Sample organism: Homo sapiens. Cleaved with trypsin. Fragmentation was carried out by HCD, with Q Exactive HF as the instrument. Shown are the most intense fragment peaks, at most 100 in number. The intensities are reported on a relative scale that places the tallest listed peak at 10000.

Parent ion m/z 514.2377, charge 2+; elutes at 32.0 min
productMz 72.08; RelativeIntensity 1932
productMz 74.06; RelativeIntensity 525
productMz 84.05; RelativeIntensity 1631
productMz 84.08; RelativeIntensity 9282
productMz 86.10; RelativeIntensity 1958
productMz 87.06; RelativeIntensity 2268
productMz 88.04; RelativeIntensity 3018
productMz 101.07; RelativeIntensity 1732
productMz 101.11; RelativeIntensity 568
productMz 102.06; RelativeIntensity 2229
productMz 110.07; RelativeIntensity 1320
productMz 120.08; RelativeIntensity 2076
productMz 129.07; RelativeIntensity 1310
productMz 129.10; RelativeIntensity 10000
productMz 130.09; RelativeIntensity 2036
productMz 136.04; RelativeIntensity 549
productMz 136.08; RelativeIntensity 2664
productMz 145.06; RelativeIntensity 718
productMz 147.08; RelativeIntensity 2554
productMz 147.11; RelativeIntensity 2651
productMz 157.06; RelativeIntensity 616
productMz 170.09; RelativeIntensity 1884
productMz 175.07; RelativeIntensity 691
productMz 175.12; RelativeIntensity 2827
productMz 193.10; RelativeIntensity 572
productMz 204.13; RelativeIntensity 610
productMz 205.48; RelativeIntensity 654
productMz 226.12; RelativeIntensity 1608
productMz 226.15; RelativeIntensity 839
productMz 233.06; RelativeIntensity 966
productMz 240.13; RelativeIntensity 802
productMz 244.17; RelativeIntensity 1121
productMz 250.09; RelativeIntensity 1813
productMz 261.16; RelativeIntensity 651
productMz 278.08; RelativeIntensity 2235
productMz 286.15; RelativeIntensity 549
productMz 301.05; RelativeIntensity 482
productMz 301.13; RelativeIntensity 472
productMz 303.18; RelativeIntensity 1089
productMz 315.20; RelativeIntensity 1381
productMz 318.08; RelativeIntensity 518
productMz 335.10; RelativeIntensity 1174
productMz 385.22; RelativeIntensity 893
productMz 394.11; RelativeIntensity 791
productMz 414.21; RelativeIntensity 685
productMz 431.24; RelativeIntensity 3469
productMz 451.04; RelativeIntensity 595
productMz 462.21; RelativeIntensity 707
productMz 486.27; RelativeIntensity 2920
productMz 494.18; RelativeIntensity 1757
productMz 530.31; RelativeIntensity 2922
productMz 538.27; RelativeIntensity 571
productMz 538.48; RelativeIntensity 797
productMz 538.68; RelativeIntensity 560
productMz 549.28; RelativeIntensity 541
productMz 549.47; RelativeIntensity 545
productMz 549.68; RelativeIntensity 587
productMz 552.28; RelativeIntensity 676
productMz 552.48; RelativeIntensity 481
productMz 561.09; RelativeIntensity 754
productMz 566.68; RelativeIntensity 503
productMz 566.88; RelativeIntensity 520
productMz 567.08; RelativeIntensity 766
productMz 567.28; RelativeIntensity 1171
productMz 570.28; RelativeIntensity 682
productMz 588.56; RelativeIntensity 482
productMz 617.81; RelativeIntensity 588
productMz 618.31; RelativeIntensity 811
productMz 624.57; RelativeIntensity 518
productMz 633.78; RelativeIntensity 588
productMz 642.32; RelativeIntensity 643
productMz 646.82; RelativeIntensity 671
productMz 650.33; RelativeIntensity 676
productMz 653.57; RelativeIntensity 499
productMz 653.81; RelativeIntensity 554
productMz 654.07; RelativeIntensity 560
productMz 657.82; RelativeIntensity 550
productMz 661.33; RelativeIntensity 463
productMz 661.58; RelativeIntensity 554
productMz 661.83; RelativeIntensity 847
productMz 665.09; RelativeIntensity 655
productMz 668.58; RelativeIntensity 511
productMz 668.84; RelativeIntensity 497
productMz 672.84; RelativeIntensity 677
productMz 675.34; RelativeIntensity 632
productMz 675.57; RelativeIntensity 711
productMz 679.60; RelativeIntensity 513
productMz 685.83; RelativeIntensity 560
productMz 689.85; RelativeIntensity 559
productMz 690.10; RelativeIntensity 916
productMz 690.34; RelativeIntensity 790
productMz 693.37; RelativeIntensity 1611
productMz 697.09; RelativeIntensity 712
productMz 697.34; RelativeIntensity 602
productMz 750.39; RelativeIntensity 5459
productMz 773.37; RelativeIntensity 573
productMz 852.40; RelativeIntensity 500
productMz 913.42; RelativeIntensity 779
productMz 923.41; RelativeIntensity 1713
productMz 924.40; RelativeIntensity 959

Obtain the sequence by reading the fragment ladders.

Neutral mass 1026.461 Da (precursor m/z 514.2377, 2+).

y series, C-terminal residue first, counted from water plus a proton (19.018):
y1 175.12: +156.10 = R
y2 303.18: +128.06 = Q
y3 431.24: +128.06 = Q
y4 530.31: +99.07 = V
y5 693.37: +163.06 = Y
y6 750.39: +57.02 = G
y7 913.42: +163.03 = M(+31.99)
Between the last y ion and the whole peptide (MH+): 114.05 = N

b series read N-terminus first; origin at a proton (1.007):
b ion 278.08: +277.07 = an unread stretch
b ion 335.10: +57.02 = G

The match is the peptide NM[+31.9898]GYVQQR. Its calculated mass is 1026.455 Da.

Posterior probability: 0.90
Annotated peaks: y6 = 750.39, y3 = 431.24, y4 = 530.31, y1 = 175.12, imm(Y) = 136.08, a1 = 87.06, b2 = 278.08, imm(V) = 72.08, a2 = 250.09, imm(Q) = 101.07, imm(Q-NH3) = 84.05, y5 = 693.37, b3 = 335.10, y2 = 303.18, y7 = 913.42, y3-NH3 = 414.21, y2-NH3 = 286.15, b3-NH3 = 318.08